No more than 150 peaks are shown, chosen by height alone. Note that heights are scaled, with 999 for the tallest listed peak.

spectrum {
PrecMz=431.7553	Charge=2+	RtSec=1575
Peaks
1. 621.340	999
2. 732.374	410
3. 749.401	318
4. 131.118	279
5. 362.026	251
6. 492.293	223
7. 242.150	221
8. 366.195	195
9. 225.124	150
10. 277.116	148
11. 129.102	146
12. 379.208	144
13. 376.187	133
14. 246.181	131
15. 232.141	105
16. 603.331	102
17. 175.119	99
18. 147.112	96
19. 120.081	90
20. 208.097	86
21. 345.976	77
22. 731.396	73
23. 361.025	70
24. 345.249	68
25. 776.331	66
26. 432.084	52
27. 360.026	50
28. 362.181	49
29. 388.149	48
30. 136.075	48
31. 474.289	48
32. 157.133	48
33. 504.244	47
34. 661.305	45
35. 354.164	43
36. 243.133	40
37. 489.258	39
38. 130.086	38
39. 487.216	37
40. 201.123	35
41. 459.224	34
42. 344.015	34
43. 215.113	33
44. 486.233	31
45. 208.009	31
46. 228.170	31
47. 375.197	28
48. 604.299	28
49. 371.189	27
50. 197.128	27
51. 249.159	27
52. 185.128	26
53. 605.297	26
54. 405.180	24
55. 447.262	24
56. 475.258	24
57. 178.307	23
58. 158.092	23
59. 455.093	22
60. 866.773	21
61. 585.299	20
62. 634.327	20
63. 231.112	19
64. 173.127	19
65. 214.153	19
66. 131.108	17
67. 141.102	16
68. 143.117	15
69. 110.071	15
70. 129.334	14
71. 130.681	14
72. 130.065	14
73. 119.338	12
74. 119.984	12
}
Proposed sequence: KLEM(+15.99)VVK
Assignment confidence: moderate
Other contenders: -
Neutral mass: 861.496 Da
Assignments:
129.102	y1-18
130.086	y1-17
147.112	y1
228.170	y2-18
246.181	y2
345.249	y3
475.258	y4-17
492.293	y4
604.299	y5-17
621.340	y5

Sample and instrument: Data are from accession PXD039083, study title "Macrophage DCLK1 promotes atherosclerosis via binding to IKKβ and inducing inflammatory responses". The biological material was derived from Homo sapiens. The sample: strain: HEK293T; material: cell lysate immunoprecipitate; genotype: Flag-DCLK1 overexpression; extract: co-immunoprecipitation. Cleavage enzyme: trypsin. For these measurements the instrument was Q Exactive Plus and fragmentation was done by HCD.